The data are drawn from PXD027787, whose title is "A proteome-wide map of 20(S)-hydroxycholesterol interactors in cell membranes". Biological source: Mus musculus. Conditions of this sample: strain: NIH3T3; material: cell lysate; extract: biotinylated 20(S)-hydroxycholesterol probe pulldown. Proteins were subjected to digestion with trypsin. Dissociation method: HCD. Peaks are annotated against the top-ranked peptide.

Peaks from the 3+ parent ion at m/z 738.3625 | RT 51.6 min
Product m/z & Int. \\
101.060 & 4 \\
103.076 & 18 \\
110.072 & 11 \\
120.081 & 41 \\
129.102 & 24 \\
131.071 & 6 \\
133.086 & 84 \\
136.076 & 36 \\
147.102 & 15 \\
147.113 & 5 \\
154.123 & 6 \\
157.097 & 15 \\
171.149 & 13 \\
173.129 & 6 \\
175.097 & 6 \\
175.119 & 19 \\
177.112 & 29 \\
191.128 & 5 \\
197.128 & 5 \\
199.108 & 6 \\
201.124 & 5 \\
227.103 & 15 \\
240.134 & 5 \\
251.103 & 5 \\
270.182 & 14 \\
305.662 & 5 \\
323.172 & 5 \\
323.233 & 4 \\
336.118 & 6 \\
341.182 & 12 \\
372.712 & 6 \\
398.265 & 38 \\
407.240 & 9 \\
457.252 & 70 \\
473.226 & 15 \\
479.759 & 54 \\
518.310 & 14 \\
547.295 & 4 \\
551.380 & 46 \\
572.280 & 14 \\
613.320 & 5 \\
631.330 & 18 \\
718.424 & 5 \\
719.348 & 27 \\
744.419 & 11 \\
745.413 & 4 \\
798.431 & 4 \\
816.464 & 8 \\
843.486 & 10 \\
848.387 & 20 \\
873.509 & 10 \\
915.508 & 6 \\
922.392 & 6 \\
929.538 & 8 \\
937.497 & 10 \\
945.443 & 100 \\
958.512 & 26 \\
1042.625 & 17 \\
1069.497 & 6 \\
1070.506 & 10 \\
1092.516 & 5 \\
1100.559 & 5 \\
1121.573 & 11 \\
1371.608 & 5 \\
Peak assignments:
  175.12 y1+ +R
  457.25 y4+ +GPQ
  572.28 y5+ +D
  719.35 y6+ +F
  848.39 y7+ +E
  945.44 y8+ +P
  473.23 y8++
  1092.52 y9+ +F
  157.10 b1+ +(+43.01)-I
  270.18 b2+ +L
  407.24 b3+ +H
  631.33 b5+ +SH
  744.42 b6+ +L
  372.71 b6++
  843.49 b7+ +V
  958.51 b8+ +D
  479.76 b8++
  1121.57 b9+ +Y
  613.32 b5-H2O+
  129.10 a1+
  199.11 int PE-CO
  227.10 int PE
  110.07 immonium H
  120.08 immonium F
  136.08 immonium Y
Candidates, best first: {"(+43.01)-ILHSHLVDYFPEFDGPQR": 0.85}
Modified residues: carbamylation on the N-terminus | Elemental formula: C102H145N27O29 | Protein match: Guanine nucleotide-binding protein subunit alpha-11 (Gna11, P21278) | Location: 283-300 | Observed mass: 2212.066 Da